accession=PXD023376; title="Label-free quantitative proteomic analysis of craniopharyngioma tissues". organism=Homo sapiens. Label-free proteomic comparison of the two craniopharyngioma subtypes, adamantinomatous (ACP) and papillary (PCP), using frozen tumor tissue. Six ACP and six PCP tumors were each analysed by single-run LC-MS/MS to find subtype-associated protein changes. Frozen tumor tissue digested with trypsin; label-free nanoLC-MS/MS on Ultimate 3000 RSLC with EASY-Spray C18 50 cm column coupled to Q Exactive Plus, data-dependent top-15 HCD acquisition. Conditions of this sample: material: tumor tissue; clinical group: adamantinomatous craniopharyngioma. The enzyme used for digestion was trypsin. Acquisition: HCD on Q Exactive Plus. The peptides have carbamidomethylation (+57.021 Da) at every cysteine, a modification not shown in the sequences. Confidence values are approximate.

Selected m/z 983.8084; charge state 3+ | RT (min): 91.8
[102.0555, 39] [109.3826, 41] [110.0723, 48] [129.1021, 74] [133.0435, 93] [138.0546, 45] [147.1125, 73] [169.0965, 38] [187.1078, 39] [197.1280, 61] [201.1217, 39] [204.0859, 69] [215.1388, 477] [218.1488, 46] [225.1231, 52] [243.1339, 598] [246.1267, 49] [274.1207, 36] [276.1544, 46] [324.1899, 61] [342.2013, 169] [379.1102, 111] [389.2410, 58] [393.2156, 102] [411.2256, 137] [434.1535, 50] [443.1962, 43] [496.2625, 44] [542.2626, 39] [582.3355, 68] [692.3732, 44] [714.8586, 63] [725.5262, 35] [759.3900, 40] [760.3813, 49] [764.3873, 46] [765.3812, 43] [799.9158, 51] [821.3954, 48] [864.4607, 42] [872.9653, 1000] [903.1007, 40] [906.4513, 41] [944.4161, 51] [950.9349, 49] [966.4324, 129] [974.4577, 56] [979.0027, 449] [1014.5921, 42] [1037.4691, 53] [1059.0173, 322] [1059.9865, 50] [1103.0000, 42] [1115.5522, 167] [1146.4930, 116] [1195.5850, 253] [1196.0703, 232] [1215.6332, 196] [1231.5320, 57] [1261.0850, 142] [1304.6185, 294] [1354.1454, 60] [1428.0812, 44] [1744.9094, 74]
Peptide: ELVSMCICPDPHQRPDIGYVHQVAK (prob. 0.99)
Modified residues: only the fixed ones
Theoretical neutral mass: 2948.4095 Da
Bond coverage: 11 of 24
Neutral mass: 2948.403 Da
Stretches of unproven order: E1-L2, P9-D10, P11-V20, H21-V23
Ions assigned: 102.06 (a1) | 110.07 (imm H) | 129.10 (y1-18) | 133.04 (imm C(cam)) | 147.11 (y1) | 169.10 (internal-VS-18) | 187.11 (internal-VS) | 201.12 (y2-17) | 215.14 (a2) | 218.15 (y2) | 225.12 (b2-18) | 243.13 (b2) | 246.13 (internal-CI-28) | 274.12 (internal-CI) | 324.19 (b3-18) | 342.20 (b3) | 379.11 (internal-SMC) | 411.23 (b4-18) | 434.15 (internal-CIC) | 542.26 (b5-18) | 582.34 (y5) | 864.46 (y15-17(2+)) | 872.97 (y15(2+)) | 903.10 (y23(3+)) | 979.00 (y17(2+)) | 1059.02 (y18(2+)) | 1115.55 (y19(2+)) | 1195.59 (y20(2+)) | 1261.09 (y21(2+)) | 1304.62 (y22(2+)) | 1354.15 (y23(2+)) | 1744.91 (y15)